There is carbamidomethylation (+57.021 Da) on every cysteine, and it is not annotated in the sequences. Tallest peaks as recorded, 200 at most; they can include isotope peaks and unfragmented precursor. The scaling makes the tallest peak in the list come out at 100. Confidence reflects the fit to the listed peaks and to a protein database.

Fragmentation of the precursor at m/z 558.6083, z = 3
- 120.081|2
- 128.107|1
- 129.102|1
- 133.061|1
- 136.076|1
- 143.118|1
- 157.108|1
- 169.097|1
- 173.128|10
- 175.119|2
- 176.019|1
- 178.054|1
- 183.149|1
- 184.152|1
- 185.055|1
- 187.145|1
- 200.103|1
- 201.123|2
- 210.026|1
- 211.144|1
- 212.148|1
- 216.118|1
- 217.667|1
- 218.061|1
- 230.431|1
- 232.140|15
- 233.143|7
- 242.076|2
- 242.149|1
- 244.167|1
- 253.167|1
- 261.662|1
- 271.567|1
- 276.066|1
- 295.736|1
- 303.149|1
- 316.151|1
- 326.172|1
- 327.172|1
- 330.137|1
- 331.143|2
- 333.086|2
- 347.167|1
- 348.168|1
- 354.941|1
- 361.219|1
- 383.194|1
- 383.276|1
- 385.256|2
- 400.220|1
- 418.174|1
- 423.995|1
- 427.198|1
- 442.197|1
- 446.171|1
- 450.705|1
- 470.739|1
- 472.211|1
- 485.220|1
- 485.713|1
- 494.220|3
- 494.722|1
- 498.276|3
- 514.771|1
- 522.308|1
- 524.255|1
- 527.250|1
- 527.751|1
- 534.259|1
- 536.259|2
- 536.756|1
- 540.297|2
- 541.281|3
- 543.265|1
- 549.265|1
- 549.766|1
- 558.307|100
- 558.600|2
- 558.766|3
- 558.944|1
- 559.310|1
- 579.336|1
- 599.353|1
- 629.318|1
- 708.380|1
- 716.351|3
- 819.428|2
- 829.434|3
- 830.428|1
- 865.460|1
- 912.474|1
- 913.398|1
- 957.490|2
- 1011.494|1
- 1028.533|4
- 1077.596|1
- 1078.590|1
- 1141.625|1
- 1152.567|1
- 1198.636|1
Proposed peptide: TVDCGIAQLSMHSVR
Certainty: 99%
Modifications: only the fixed ones | Elemental formula: C68H116N22O23S2 | Calculated mass: 1672.8025 Da | Precursor error: +0.3 ppm | Explained intensity: 20% | Observed mass: 1672.803 Da | Order not fixed by the main ion series: T1-V2, S13-V14
Assigned peaks:
157.108 → y1-H2O
173.128 → a2
175.119 → y1
201.123 → b2
242.149 → internal GIA
316.151 → b3
331.143 → internal CGI
333.086 → internal DCG
361.219 → y3
400.220 → internal AQLS
446.171 → internal DCGI
470.739 → y8-NH3++
498.276 → y4
514.771 → y9++
558.600 → parent+++
558.944 → parent+++ M+1
629.318 → y5
716.351 → y6
829.434 → y7
830.428 → y7 M+1
957.490 → y8
1011.494 → y9-NH3
1028.533 → y9
1141.625 → y10
1198.636 → y11

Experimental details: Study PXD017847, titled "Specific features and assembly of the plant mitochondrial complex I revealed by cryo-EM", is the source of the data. The sample originates from Brassica oleracea var. botrytis. Analysis was carried out on Q Exactive.